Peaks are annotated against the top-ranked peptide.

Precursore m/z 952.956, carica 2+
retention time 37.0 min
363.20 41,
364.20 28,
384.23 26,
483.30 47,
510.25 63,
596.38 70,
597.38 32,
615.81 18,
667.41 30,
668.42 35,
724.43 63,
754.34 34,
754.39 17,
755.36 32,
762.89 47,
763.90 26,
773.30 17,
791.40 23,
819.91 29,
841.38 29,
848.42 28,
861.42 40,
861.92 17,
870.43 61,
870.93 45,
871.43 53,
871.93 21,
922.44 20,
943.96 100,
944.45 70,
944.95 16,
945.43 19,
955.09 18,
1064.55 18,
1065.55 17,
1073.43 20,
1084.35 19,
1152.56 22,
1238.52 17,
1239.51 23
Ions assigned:
y5	510.25
y7	754.34
y8	841.38
y10	1084.35
y12	1238.52
b3	384.23
b4	483.30
b5	596.38
b6	667.41
b7	724.43
b10	1064.55
b14²⁺	762.89
b15²⁺	791.40
b16²⁺	819.91
b17²⁺ or y17-H2O²⁺	870.43
p-H2O²⁺	943.96
b5 M+1	597.38
Proposed peptide: FHVVIAGPQDSPFEGGTF
Confidence in the match: confident
Also possible: none in contention
Modified residues: none
Calculated mass: 1903.9105 Da
Intensity explained: 52%
Cleavages seen: 12 of 17
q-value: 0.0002
Protein match: Ubiquitin-conjugating enzyme E2 N (UBE2N, P61088)
Position in protein: 35-52
Protein's organism: Homo sapiens

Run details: Organism(s): Homo sapiens. Experimental condition: material: neural retina; clinical group: healthy (no visual impairment). The peptides come from proteins digested with chymotrypsin. For these measurements the instrument was timsTOF Pro 2. MS2 resolution: low (0.5 m/z tolerance).